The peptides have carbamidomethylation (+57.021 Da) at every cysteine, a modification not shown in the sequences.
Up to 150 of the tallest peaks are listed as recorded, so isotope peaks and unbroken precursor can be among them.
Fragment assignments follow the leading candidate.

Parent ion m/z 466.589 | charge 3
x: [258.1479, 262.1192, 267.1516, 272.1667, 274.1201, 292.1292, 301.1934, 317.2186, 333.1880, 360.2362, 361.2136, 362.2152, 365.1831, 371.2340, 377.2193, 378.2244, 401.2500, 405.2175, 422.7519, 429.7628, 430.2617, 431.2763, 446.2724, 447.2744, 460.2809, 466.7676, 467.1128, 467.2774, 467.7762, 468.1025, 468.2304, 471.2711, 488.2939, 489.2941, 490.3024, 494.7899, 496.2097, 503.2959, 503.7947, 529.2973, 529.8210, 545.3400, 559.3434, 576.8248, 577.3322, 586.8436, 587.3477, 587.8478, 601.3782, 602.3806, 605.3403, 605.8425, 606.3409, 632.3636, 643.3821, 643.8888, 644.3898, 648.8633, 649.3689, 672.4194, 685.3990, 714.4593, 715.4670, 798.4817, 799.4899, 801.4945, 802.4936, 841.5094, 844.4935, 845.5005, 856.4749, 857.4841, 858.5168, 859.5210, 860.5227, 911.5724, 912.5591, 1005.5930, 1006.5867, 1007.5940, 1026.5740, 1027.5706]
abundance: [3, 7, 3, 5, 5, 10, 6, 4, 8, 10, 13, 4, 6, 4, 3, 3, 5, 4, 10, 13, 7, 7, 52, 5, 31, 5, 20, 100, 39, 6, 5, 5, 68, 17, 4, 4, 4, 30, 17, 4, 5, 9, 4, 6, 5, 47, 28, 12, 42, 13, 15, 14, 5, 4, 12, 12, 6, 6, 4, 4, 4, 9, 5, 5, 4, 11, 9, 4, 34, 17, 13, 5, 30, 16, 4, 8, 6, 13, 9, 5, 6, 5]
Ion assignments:
  360.2362 y3
  431.2763 y4
  488.2939 y5
  601.3782 y6
  301.1934 y6^2
  714.4593 y7
  801.4945 y8
  401.2500 y8^2
  858.5168 y9
  429.7628 y9^2
  1005.5930 y10
  503.2959 y10^2
  576.8248 y11^2
  605.3403 y12^2
  648.8633 y13^2
  471.2711 y5-NH3
  494.7899 y10-NH3^2
  274.1201 internal SGF-H2O
  292.1292 internal SGF
  430.2617 y9^2 iso1
  489.2941 y5 iso1
  503.7947 y10^2 iso1
  602.3806 y6 iso1
  605.8425 y12^2 iso1
  606.3409 y12^2 iso2
  649.3689 y13^2 iso1
  715.4670 y7 iso1
  802.4936 y8 iso1
  859.5210 y9 iso1
  860.5227 y9 iso2
Possible peptides:
#1 TSGFFGSLLGAGKR 99%
Monoisotopic mass: 1396.7463 Da; Explained intensity: 39%; Residues whose order the peaks leave open: G12-R14

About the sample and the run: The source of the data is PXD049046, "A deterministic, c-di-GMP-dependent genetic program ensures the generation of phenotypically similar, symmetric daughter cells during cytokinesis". The analysed material came from Myxococcus xanthus. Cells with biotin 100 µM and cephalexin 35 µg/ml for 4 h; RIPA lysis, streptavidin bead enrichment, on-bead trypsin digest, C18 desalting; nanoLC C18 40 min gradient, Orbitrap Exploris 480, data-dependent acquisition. Recorded for this sample: material: cells; treatment: biotin 100 µM and cephalexin 35 µg/ml; time: 4 h; medium: 1% CTT liquid medium; extract: streptavidin enrichment of biotinylated proteins, on-bead tryptic digest. Protease: trypsin. Instrument used: Orbitrap Exploris 480. Fragmentation used: HCD.